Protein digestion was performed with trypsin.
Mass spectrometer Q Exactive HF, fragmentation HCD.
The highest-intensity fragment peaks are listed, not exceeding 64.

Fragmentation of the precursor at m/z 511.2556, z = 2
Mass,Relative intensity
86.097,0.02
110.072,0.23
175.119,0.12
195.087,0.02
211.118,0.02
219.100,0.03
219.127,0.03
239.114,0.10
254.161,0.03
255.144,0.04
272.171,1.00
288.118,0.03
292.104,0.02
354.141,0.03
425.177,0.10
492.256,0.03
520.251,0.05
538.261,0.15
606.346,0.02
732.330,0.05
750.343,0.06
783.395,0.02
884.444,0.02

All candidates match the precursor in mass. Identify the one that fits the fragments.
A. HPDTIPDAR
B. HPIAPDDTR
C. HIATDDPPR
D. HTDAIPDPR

Choose D, HTDAIPDPR.

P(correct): 99%
Ion assignments:
  86.097 immonium L/I
  110.072 immonium H
  175.119 y1
  211.118 a2
  239.114 b2
  254.161 y2-H2O
  255.144 y2-NH3
  272.171 y2
  288.118 int. TDA
  354.141 b3
  425.177 b4
  520.251 b5-H2O
  538.261 b5
  732.330 b7-H2O
  750.343 b7
  783.395 y7
  884.444 y8